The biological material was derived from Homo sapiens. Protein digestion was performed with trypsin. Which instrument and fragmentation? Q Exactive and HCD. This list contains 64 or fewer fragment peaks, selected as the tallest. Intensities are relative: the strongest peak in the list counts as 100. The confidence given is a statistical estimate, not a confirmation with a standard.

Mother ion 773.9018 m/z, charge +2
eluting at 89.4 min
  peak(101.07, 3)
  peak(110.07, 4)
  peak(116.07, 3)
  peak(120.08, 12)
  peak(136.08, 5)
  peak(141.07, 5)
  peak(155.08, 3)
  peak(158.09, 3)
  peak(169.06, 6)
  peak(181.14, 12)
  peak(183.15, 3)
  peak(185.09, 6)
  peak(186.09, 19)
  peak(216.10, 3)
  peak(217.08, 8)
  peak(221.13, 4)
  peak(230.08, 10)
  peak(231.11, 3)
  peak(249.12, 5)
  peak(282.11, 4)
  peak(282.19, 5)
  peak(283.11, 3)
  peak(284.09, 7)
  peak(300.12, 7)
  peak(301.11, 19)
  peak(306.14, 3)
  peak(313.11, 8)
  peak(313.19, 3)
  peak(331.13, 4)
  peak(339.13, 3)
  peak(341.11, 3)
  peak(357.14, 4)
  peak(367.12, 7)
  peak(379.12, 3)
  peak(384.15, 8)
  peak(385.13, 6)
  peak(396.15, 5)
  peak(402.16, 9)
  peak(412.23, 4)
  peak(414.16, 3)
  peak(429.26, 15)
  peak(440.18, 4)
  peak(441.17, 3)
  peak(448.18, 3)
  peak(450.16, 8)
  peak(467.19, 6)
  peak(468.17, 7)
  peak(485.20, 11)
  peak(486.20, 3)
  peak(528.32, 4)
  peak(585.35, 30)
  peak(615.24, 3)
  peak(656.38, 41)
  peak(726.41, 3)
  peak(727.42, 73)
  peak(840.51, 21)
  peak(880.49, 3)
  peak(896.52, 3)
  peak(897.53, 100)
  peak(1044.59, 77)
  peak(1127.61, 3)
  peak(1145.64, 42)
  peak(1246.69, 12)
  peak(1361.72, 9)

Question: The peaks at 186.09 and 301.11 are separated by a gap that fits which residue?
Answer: The residue mass of aspartate (D) is 115.03, which matches the gap of 115.02.

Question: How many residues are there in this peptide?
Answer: It has 15 residues.

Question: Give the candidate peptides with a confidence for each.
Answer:
1. ANDTTFGLAAGVFTR(+6) 99%

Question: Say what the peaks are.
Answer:
120.08 → imm(F)
158.09 → a2
169.06 → b2-17
181.14 → y1
186.09 → b2
217.08 → internal DT
221.13 → internal TF-28
230.08 → internal ND
231.11 → internal TF-18
249.12 → internal TF
282.19 → y2
283.11 → b3-18
284.09 → b3-17
301.11 → b3
306.14 → internal TFG
313.11 → internal NDT-18
313.19 → internal GLAA
331.13 → internal NDT
384.15 → b4-18
385.13 → b4-17
402.16 → b4
412.23 → y3-17
429.26 → y3
485.20 → b5-18
528.32 → y4
585.35 → y5
656.38 → y6
727.42 → y7
840.51 → y8
880.49 → y9-17
897.53 → y9
1044.59 → y10
1145.64 → y11
1246.69 → y12
1361.72 → y13